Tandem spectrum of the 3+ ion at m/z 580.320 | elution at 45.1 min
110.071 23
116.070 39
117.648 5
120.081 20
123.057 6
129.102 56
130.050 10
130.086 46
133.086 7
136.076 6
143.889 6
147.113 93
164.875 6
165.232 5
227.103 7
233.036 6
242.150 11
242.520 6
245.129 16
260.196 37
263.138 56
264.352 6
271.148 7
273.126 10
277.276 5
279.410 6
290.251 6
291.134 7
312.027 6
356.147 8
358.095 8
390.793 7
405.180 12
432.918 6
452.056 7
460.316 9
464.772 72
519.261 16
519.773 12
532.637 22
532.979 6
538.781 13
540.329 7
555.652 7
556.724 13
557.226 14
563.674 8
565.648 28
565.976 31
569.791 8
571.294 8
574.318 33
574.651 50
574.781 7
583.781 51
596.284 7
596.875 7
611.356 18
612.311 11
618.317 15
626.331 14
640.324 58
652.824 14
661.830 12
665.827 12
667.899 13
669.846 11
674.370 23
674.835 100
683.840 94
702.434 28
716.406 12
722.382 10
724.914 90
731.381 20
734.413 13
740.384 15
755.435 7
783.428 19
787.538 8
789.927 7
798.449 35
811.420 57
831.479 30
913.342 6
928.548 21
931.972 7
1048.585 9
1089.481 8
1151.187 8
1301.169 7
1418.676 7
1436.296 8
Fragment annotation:
147.113,y_1+
260.196,y_2+
460.316,y_4+
702.434,y_6+
831.479,y_7+
928.548,y_8+
464.772,y_8++
611.356,y_10++
667.899,y_11++
724.914,y_12++
798.449,y_13++
532.637,y_13+++
291.134,b_2+
405.180,b_3+
674.370,b_5+
811.420,b_6+
519.261,b_8++
583.781,b_9++
640.324,b_10++
683.840,b_11++
740.384,b_12++
129.102,y_1-H2O+
130.086,y_1-NH3+
1048.585,y_9-NH3+
716.406,y_12-NH3++
789.927,y_13-NH3++
273.126,b_2-H2O+
574.781,b_9-H2O++
674.835,b_11-H2O++
731.381,b_12-H2O++
116.070,a_1+
263.138,a_2+
783.428,a_6+
574.318,prec-H2O+++
574.651,prec-NH3+++
227.103,PE internal
356.147,PEE internal
110.071,H immonium
120.081,F immonium
Leading candidate: [Acetyl]-TFNIRHPEELSLLK
Match confidence: high
Calculated monoisotopic mass: 1737.9414 Da
Share of listed intensity explained: 73%
Cleavages seen: 13 of 13
Neutral mass: 1737.938 Da

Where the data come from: In terms of species, the sample is from Homo sapiens. Enzyme used for proteolysis: trypsin. Spectra were acquired by HCD fragmentation.